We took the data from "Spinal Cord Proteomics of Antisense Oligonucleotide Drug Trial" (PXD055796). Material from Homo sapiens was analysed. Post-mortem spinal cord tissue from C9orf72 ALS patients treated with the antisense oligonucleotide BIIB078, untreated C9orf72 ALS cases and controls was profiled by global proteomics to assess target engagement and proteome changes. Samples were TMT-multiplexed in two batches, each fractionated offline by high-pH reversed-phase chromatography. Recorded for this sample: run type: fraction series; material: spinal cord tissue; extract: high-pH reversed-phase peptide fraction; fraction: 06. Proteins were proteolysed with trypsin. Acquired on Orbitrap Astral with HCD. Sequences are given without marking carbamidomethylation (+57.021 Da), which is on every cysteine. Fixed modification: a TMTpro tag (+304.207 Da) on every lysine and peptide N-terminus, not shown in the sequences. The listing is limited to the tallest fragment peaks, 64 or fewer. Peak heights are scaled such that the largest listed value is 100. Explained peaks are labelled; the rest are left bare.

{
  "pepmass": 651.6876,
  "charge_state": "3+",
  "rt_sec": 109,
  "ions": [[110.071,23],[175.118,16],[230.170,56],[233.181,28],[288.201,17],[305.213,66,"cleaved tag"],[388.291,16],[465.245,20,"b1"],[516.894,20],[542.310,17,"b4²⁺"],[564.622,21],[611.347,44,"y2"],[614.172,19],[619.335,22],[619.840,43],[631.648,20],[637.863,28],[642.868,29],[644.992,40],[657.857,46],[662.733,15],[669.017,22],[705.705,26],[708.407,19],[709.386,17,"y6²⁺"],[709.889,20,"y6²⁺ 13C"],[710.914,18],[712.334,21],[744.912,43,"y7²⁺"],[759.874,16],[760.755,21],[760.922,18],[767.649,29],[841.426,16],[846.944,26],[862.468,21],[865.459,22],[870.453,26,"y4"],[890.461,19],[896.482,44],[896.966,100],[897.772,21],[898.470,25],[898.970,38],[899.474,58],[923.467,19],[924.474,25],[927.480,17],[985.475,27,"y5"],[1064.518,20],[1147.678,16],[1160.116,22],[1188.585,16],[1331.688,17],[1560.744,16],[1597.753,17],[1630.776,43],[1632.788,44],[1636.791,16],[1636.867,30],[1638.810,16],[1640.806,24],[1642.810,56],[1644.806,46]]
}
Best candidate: CAKDCVCK
Match confidence: 90%
Not ruled out: -
Chemical formula: C63[13C]21H144N16[15N]6O23S3
Calculated monoisotopic mass: 1952.0463 Da
Share of listed intensity explained: 16%
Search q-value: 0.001
Source protein: Metallothionein-3 (MT3, P25713)
Protein positions: 45-52
Species: Homo sapiens
Observed mass: 1952.041 Da
Residues the ladder does not order: C5-V6, C7-K8